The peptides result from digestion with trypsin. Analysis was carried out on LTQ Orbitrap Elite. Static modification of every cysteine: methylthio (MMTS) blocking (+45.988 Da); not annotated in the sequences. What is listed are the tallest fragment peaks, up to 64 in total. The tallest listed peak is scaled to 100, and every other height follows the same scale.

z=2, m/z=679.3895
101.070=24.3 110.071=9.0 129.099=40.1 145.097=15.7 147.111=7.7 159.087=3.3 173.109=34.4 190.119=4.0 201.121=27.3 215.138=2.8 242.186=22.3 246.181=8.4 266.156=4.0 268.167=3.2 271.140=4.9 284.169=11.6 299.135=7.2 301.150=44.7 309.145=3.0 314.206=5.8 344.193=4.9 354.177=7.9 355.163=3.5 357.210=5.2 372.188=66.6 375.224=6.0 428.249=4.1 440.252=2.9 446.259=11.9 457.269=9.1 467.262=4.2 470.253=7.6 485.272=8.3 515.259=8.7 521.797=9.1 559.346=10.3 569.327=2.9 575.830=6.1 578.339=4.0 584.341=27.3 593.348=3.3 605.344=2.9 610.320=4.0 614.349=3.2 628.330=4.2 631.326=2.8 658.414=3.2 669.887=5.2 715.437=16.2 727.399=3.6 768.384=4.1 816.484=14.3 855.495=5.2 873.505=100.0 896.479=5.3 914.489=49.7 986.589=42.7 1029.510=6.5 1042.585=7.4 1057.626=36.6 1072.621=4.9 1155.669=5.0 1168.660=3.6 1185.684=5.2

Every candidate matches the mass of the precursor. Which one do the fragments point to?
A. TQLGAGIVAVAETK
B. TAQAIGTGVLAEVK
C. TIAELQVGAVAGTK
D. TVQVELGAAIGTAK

TAQAIGTGVLAEVK, option B. Ion types: b and y; matched: 1 for A, 16 for B, 2 for C and 4 for D.

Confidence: near certain
Annotation: 147.111 y1, 246.181 y2, 375.224 y3, 446.259 y4, 559.346 y5, 658.414 y6, 715.437 y7, 816.484 y8, 873.505 y9, 986.589 y10, 1057.626 y11, 1185.684 y12, 593.348 y12++, 301.150 b3, 372.188 b4, 485.272 b5, 357.210 y3-H2O, 428.249 y4-H2O, 855.495 y9-H2O, 1168.660 y12-NH3, 584.341 y12-H2O++, 354.177 b4-H2O, 355.163 b4-NH3, 467.262 b5-H2O, 145.097 a2, 344.193 a4, 271.140 internal AQA, 101.070 imm Q